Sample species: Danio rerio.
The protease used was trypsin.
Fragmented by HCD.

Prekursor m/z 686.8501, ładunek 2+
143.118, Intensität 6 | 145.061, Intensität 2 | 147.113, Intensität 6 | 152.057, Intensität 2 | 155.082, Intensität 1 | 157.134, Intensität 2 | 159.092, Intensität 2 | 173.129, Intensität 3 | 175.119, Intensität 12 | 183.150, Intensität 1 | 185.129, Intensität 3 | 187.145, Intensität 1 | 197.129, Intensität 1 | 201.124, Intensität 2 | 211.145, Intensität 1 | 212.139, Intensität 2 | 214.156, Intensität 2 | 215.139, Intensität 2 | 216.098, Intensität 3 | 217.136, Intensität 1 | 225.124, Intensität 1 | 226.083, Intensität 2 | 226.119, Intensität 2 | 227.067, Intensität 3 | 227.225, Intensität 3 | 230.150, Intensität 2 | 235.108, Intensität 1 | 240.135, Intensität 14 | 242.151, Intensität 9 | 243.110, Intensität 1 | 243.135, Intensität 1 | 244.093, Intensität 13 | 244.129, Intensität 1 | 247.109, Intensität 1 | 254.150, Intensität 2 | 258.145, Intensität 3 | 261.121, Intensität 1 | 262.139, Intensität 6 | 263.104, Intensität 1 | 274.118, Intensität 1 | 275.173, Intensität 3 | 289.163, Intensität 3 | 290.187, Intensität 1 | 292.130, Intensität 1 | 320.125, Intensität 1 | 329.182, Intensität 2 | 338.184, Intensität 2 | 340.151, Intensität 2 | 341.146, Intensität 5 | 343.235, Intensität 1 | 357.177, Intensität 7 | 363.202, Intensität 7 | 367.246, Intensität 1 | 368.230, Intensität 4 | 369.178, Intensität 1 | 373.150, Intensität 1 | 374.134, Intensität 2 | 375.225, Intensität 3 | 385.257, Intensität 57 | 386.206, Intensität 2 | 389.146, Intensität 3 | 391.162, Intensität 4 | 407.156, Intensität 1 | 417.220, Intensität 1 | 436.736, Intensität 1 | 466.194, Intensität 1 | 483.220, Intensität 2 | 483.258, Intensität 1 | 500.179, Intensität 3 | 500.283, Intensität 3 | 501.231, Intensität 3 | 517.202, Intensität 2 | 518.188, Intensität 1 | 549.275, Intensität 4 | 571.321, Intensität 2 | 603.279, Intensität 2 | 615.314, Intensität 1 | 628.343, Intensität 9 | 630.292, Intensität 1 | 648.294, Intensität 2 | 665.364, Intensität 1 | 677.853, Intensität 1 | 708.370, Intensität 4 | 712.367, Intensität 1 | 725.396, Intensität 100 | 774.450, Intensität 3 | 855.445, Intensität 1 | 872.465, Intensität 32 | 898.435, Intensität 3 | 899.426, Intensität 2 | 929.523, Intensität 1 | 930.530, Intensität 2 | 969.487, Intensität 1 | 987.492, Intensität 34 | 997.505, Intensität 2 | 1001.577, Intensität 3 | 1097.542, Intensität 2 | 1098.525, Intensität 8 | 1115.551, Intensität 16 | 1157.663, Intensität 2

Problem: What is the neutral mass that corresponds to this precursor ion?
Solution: That works out to 1371.686 Da: (m/z − 1.00728) × 2.

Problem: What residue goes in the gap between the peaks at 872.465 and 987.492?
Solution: The observed gap, 115.027, agrees with the residue mass of aspartate (D), 115.027.

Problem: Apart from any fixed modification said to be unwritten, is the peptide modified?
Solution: No, none to report.

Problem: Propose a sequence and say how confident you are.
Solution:
1. GSIQDFPGADPLR	confident, 99%

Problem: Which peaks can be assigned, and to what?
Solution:
| m/z | ion |
|---|---|
| 145.061 | b2 |
| 155.082 | internal PG |
| 173.129 | internal SI-CO |
| 175.119 | y1 |
| 183.150 | internal PL-CO |
| 201.124 | internal SI |
| 211.145 | internal PL |
| 214.156 | internal IQ-CO |
| 216.098 | internal QD-CO |
| 226.119 | internal PGA |
| 230.150 | a3 |
| 235.108 | internal DF-CO |
| 240.135 | b3-H2O |
| 242.151 | internal IQ |
| 244.093 | internal QD |
| 258.145 | b3 |
| 263.104 | internal DF |
| 329.182 | internal SIQ |
| 341.146 | internal PGAD |
| 357.177 | internal IQD |
| 363.202 | y7++ |
| 367.246 | y3-H2O |
| 368.230 | y3-NH3 |
| 369.178 | b4-NH3 |
| 385.257 | y3 |
| 386.206 | b4 |
| 391.162 | internal QDF |
| 436.736 | y8++ |
| 483.220 | b5-H2O |
| 483.258 | y4-NH3 |
| 500.283 | y4 |
| 501.231 | b5 |
| 549.275 | y10-H2O++ |
| 571.321 | y5 |
| 628.343 | y6 |
| 630.292 | b6-H2O |
| 648.294 | b6 |
| 708.370 | y7-NH3 |
| 725.396 | y7 |
| 855.445 | y8-NH3 |
| 872.465 | y8 |
| 969.487 | y9-H2O |
| 987.492 | y9 |
| 1097.542 | y10-H2O |
| 1098.525 | y10-NH3 |
| 1115.551 | y10 |

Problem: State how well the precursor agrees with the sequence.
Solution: m/z calculated: 686.8464. Resulting error: +5.4 ppm.